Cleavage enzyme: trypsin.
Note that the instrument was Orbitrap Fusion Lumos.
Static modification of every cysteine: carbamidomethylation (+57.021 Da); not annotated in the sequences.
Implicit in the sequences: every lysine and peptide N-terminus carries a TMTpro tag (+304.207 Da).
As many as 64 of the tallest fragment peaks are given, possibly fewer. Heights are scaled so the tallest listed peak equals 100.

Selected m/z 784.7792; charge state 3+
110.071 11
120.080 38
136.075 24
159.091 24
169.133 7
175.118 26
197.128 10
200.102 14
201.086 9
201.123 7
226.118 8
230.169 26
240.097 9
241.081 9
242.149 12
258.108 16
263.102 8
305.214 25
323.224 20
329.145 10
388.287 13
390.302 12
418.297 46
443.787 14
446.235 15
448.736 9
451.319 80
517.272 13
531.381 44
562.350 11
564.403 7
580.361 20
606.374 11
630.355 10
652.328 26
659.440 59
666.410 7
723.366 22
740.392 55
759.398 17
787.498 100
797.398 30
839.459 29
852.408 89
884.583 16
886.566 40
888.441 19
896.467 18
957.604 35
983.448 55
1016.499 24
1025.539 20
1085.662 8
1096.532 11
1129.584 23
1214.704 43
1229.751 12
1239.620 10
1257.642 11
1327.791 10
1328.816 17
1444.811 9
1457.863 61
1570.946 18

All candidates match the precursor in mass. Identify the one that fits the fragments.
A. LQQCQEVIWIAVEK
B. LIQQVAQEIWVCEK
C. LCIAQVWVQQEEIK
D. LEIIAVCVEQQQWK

B; LIQQVAQEIWVCEK.

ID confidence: very strong, 99%
Fragment ions:
  159.091 immonium W
  200.102 int AQ
  240.097 int QE-H2O
  242.149 int IQ
  258.108 int QE
  305.214 tag ion
  329.145 int AQE
  390.302 a(1)
  418.297 b(1)
  451.319 y(1)
  531.381 b(2)
  562.350 y(2)-H2O
  580.361 y(2)
  659.440 b(3)
  723.366 y(3)-NH3
  740.392 y(3)
  787.498 b(4)
  839.459 y(4)
  886.566 b(5)
  957.604 b(6)
  1025.539 y(5)
  1085.662 b(7)
  1214.704 b(8)
  1327.791 b(9)